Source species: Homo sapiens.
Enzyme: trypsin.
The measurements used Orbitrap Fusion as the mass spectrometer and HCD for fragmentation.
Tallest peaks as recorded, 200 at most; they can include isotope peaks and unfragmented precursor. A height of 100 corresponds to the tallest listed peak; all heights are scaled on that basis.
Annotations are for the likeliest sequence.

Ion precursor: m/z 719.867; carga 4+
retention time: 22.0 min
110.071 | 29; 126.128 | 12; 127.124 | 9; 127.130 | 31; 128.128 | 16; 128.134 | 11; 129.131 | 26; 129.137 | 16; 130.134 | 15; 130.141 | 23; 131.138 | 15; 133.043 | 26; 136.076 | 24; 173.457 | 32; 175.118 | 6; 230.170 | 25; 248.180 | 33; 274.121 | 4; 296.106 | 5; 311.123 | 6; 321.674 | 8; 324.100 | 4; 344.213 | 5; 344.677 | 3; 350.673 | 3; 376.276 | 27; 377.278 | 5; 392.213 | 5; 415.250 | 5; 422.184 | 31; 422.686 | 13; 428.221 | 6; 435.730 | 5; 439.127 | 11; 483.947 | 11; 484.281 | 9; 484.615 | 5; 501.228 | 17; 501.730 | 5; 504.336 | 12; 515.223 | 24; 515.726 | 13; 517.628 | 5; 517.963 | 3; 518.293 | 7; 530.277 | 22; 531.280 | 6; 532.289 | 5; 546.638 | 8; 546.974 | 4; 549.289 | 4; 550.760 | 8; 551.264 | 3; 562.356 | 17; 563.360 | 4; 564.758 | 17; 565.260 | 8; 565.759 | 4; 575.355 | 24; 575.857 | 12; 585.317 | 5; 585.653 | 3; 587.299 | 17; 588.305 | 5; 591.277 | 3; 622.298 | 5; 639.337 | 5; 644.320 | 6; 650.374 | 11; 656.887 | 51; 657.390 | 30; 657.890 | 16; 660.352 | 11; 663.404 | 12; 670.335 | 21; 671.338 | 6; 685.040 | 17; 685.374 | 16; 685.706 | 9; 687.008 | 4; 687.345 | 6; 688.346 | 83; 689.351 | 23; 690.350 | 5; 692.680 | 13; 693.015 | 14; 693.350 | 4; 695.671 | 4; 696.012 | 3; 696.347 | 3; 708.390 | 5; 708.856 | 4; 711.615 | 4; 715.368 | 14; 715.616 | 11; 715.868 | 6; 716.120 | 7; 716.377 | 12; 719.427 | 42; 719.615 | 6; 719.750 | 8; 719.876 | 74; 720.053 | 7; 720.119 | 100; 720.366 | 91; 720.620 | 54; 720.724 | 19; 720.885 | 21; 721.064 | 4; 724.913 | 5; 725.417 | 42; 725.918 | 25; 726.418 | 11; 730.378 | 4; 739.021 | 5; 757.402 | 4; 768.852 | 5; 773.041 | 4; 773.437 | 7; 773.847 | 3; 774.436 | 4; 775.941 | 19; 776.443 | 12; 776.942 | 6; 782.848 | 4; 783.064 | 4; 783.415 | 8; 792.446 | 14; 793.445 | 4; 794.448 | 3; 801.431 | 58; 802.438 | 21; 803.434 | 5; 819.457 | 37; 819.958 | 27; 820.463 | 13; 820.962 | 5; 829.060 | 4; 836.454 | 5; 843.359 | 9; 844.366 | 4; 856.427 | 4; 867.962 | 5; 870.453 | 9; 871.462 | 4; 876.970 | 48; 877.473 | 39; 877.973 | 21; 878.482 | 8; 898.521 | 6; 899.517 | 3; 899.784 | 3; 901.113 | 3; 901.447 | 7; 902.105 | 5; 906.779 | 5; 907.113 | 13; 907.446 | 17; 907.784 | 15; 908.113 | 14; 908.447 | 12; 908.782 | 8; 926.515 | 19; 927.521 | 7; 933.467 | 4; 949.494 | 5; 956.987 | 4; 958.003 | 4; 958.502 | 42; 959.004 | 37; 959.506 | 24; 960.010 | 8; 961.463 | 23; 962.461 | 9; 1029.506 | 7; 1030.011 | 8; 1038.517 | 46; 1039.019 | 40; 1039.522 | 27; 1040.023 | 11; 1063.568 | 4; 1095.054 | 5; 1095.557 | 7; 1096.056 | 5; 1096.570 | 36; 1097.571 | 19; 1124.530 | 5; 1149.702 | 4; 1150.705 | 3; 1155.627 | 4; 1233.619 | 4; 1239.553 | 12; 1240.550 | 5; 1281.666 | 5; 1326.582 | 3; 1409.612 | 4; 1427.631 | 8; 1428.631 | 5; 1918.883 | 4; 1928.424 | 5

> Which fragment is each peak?
376.276 y1 +K(tmt), 562.356 y2 +W, 663.404 y3 +T, 792.446 y4 +E, 1149.702 y5 +K(tmt), 575.355 y5²⁺, 656.887 y6²⁺ +Y, 725.417 y7²⁺ +H, 483.947 y7³⁺, 775.941 y8²⁺ +T, 517.628 y8³⁺, 819.457 y9²⁺ +S, 546.638 y9³⁺, 876.970 y10²⁺ +D, 958.502 y11²⁺ +Y, 639.337 y11³⁺, 1038.517 y12²⁺ +C(cam), 692.680 y12³⁺, 1095.054 y13²⁺ +I, 730.378 y13³⁺, 783.064 y15³⁺ +GT, 344.213 b1 +(tmt)-N, 415.250 b2 +A, 530.277 b3 +D, 587.299 b4 +G, 688.346 b5 +T, 801.431 b6 +I, 961.463 b7 +C(cam), 1124.530 b8 +Y, 1239.553 b9 +D, 1326.582 b10 +S, 1427.631 b11 +T, 782.848 b12²⁺ +H, 695.671 b14³⁺ +YK(tmt), 774.436 y4-H2O, 867.962 y10-H2O²⁺, 949.494 y11-H2O²⁺, 1029.506 y12-H2O²⁺, 670.335 b5-H2O, 783.415 b6-H2O, 1409.612 b11-H2O, 773.847 b12-H2O²⁺, 660.352 a5, 773.437 a6, 933.467 a7, 715.368 p-H2O⁴⁺, 715.616 p-NH3⁴⁺, 274.121 int. IC(cam), 296.106 int. C(cam)Y-CO, 324.100 int. C(cam)Y, 439.127 int. C(cam)YD, 650.374 int. YK(tmt)E, 110.071 imm. H, 133.043 imm. C(cam), 136.076 imm. Y, 230.170 intact tag, 126.128 tag reporter, 127.124 tag reporter, 127.130 tag reporter, 128.128 tag reporter, 128.134 tag reporter, 129.131 tag reporter, 129.137 tag reporter, 130.134 tag reporter, 130.141 tag reporter, 131.138 tag reporter, 377.278 y1 iso1, 484.281 y7³⁺ iso1, 484.615 y7³⁺ iso2, 517.963 y8³⁺ iso1, 531.280 b3 iso1, 546.974 y9³⁺ iso1, 563.360 y2 iso1, 575.857 y5²⁺ iso1, 588.305 b4 iso1, 657.390 y6²⁺ iso1, 657.890 y6²⁺ iso2, 671.338 b5-H2O iso1, 689.351 b5 iso1, 690.350 b5 iso2, 693.015 y12³⁺ iso1, 693.350 y12³⁺ iso2, 696.012 b14³⁺ iso1, 696.347 b14³⁺ iso2, 715.868 p-NH3⁴⁺ iso1, 716.120 p-NH3⁴⁺ iso2, 716.377 p-NH3⁴⁺ iso3, 725.918 y7²⁺ iso1, 726.418 y7²⁺ iso2, 776.443 y8²⁺ iso1, 776.942 y8²⁺ iso2, 793.445 y4 iso1, 794.448 y4 iso2, 802.438 b6 iso1, 803.434 b6 iso2, 819.958 y9²⁺ iso1, 820.463 y9²⁺ iso2, 820.962 y9²⁺ iso3, 877.473 y10²⁺ iso1, 877.973 y10²⁺ iso2, 878.482 y10²⁺ iso3, 959.004 y11²⁺ iso1, 959.506 y11²⁺ iso2, 960.010 y11²⁺ iso3, 962.461 b7 iso1, 1030.011 y12-H2O²⁺ iso1, 1039.019 y12²⁺ iso1, 1039.522 y12²⁺ iso2, 1040.023 y12²⁺ iso3, 1095.557 y13²⁺ iso1, 1096.056 y13²⁺ iso2, 1150.705 y5 iso1, 1240.550 b9 iso1, 1428.631 b11 iso1

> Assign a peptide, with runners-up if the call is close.
(tmt)-NADGTIC(cam)YDSTHYK(tmt)ETWK(tmt)
Confidence: 0.99

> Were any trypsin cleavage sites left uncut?
Missed sites: 1, after K14.

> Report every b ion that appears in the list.
b1, b2, b3, b4, b5, b6, b7, b8, b9, b10, b11, b12 and b14.

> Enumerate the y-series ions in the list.
y1, y2, y3, y4, y5, y6, y7, y8, y9, y10, y11, y12, y13 and y15.